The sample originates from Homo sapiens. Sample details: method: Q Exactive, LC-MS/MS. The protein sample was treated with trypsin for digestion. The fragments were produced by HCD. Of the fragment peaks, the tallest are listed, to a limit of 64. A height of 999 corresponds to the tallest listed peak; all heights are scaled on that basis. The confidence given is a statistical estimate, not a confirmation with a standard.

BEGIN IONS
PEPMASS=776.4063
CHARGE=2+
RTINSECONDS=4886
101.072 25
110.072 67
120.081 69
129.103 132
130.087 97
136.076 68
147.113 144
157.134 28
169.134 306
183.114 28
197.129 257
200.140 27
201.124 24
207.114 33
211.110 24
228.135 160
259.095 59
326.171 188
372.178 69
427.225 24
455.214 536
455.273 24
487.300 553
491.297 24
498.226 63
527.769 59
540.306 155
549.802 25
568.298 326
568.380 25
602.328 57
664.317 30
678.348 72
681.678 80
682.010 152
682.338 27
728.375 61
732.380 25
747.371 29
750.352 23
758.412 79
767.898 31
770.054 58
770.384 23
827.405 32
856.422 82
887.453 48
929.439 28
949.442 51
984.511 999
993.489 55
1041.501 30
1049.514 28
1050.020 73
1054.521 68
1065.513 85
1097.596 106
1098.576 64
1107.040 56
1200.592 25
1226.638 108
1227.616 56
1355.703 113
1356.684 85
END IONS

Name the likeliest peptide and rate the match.
PVEELPEGVDPSRK (near certain)

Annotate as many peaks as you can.
m/z 147.113: y1 +K
m/z 487.300: y4 +PSR
m/z 602.328: y5 +D
m/z 758.412: y7 +GV
m/z 887.453: y8 +E
m/z 984.511: y9 +P
m/z 1097.596: y10 +L
m/z 1226.638: y11 +E
m/z 678.348: y12++ +E
m/z 197.129: b2 +PV
m/z 326.171: b3 +E
m/z 455.214: b4 +E
m/z 568.298: b5 +L
m/z 1065.513: b10
m/z 129.103: y1-H2O
m/z 130.087: y1-NH3
m/z 169.134: a2
m/z 540.306: a5
m/z 767.898: precursor-NH3++
m/z 259.095: int(EE)
m/z 372.178: int(EEL)

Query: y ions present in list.
y1, y4, y5, y7, y8, y9, y10, y11 and y12.

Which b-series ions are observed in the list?
b2, b3, b4, b5 and b10.